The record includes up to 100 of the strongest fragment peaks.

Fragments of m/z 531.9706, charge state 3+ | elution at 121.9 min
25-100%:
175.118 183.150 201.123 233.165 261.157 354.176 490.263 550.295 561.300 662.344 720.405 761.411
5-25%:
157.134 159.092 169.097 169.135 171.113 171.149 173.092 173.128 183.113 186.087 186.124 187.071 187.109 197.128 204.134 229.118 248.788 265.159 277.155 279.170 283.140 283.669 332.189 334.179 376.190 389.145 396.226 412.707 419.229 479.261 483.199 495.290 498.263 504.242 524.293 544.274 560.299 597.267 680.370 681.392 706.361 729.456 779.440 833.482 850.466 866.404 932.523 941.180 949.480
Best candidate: AAT(-18.01)GAPVIGLVTAVTDR [0.80] or another sequence or form [0.20]
Precursor neutral mass: 1592.890 Da
Annotation: {"175.118": "y1", "490.263": "y4", "561.300": "y5", "662.344": "y6", "761.411": "y7", "283.140": "b4", "354.176": "b5", "550.295": "b7", "720.405": "b9", "833.482": "b10", "544.274": "y5-NH3"}

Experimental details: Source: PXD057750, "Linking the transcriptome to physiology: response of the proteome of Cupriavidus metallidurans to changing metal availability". The sample was prepared from Cupriavidus metallidurans CH34. Proteins were cut into peptides with trypsin. Precursors were fragmented using HCD; instrument: Orbitrap Exploris 480.